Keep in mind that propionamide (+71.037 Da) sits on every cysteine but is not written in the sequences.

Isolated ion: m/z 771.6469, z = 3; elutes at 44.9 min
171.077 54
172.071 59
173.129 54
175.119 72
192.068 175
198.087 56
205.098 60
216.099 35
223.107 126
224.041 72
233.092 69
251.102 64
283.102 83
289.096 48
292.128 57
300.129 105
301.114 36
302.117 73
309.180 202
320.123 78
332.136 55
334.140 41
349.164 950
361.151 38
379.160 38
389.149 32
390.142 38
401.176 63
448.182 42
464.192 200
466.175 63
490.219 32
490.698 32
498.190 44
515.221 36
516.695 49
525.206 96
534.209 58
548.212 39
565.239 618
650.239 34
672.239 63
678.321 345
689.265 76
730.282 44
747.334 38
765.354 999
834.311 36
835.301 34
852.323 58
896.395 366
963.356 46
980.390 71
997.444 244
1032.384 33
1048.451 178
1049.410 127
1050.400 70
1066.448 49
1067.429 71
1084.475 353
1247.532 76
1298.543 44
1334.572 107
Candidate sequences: no confident match
Neutral mass: 2311.919 Da

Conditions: Taxon: Mus musculus. Sample details: strain: NIH-3T3; material: fibroblast cells; treatment: retroviral transduction of ARHGAP36-LAP; time: 24 hours after transduction; medium: DMEM with 10% calf serum; extract: LAP tandem affinity purification (anti-GFP and S-protein beads), on-bead digest. Peptides were generated by digestion with trypsin.